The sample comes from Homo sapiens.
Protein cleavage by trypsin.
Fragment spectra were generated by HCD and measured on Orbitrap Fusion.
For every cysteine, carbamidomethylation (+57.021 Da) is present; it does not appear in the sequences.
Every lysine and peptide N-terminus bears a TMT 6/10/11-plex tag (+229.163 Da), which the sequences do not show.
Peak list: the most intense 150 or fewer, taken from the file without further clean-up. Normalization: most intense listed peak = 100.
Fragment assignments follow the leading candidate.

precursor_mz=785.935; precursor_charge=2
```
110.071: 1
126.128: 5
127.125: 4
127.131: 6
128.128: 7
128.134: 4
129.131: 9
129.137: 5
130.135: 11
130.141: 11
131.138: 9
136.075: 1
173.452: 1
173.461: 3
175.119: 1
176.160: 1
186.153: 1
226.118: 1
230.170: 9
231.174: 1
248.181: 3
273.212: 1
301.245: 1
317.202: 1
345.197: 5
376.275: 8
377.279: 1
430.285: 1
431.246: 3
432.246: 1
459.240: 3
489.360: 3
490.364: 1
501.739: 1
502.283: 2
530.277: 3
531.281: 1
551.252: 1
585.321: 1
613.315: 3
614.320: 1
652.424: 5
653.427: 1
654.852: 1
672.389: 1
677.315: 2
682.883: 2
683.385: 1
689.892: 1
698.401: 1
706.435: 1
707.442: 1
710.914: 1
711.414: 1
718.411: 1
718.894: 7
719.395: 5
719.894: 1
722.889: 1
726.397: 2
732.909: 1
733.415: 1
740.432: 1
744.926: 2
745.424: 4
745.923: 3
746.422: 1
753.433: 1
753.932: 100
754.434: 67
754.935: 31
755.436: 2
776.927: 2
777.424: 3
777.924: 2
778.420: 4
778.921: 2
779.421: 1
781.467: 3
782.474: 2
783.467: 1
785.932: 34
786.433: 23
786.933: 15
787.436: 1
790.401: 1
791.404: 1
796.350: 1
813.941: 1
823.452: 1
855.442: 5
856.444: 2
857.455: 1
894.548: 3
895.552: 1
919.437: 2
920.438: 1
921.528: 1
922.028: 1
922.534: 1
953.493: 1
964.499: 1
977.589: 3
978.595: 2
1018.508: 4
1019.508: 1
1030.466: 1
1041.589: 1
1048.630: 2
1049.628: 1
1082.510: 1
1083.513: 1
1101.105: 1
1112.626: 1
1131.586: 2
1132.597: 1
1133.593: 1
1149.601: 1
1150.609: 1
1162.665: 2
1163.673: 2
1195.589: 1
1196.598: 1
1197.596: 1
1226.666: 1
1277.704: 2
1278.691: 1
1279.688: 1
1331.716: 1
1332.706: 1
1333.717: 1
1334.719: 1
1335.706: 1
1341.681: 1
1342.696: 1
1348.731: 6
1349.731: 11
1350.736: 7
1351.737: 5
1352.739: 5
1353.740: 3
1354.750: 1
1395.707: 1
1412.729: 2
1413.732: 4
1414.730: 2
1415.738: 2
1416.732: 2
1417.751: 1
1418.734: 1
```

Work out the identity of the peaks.
y1 +K 376.28 | y2 +L 489.36 | y3 +Y 652.42 | y4 +E 781.47 | y5 +L 894.55 | y6 +M[+15.9949] 1041.59 | y7 +A 1112.63 | y8 +N 1226.67 | b1 +D 345.20 | b2 +N 459.24 | b3 +A 530.28 | b4 +M[+15.9949] 677.32 | b5 +L 790.40 | b6 +E 919.44 | b7 +Y 1082.51 | b8 +L 1195.59 | y6-CH4SO 977.59 | y7-CH4SO 1048.63 | y8-CH4SO 1162.67 | b4-CH4SO 613.32 | b5-CH4SO 726.40 | b6-CH4SO 855.44 | b7-CH4SO 1018.51 | b8-CH4SO 1131.59 | a1 317.20 | a2 431.25 | a3 502.28 | precursor-CH4SO++ 753.93 | precursor-H2O++ 776.93 | precursor-NH3++ 777.42 | precursor++ 785.93 | Imm-Y 136.08 | intact tag 230.17 | tag reporter 126.13 | tag reporter 127.13 | tag reporter 127.13 | tag reporter 128.13 | tag reporter 128.13 | tag reporter 129.13 | tag reporter 129.14 | tag reporter 130.14 | tag reporter 130.14 | tag reporter 131.14 | intact tag M+1 231.17 | y1 M+1 377.28 | a2 M+1 432.25 | y2 M+1 490.36 | b3 M+1 531.28 | b4-CH4SO M+1 614.32 | y3 M+1 653.43 | precursor-CH4SO++ M+1 754.43 | precursor-CH4SO++ M+2 754.94 | precursor-CH4SO++ M+3 755.44 | precursor-NH3++ M+1 777.92 | precursor-NH3++ M+2 778.42 | precursor-NH3++ M+3 778.92 | y4 M+1 782.47 | precursor++ M+1 786.43 | precursor++ M+2 786.93 | precursor++ M+3 787.44 | b5 M+1 791.40 | b6-CH4SO M+1 856.44 | b6-CH4SO M+2 857.46 | y5 M+1 895.55 | b6 M+1 920.44 | y6-CH4SO M+1 978.60 | b7-CH4SO M+1 1019.51 | y7-CH4SO M+1 1049.63 | b7 M+1 1083.51 | b8-CH4SO M+1 1132.60 | b8-CH4SO M+2 1133.59 | y8-CH4SO M+1 1163.67 | b8 M+1 1196.60 | b8 M+2 1197.60

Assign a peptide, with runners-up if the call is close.
DNAM[+15.9949]LEYLK
Reliability: secure

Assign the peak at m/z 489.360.
Peak m/z 489.360 -> y2: the last 2 residues (LK), charge 1+.

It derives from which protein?
Ezrin (EZR, P15311), residues 185 to 193.

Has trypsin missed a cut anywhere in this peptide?
No missed sites.

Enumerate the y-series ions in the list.
y1, y2, y3, y4, y5, y6, y7 and y8.